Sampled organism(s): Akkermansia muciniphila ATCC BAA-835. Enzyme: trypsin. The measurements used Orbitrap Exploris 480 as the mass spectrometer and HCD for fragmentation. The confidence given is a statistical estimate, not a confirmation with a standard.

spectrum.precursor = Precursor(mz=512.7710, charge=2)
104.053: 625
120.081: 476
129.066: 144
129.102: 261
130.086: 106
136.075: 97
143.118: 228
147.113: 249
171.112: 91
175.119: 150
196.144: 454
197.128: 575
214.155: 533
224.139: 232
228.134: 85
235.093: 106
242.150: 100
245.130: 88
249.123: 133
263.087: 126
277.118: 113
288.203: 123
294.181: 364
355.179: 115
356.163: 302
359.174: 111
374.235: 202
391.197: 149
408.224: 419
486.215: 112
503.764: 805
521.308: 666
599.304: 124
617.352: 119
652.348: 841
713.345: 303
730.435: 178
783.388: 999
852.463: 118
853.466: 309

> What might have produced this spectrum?
QIMMLNFK, confident

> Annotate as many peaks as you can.
y1	147.113
y2	294.181
y3	408.224
y4	521.308
y5	652.348
y6	783.388
b2	242.150
y1-H2O	129.102
y1-NH3	130.086
y3-NH3	391.197
b2-H2O	224.139
b3-H2O	355.179
b3-NH3	356.163
b4-H2O	486.215
b5-H2O	599.304
b6-H2O	713.345
a2	214.155
precursor-H2O++	503.764
internal LN	228.134
internal MM-CO	235.093
internal IM	245.130
internal MM	263.087
internal MLN	359.174
imm(M)	104.053
imm(F)	120.081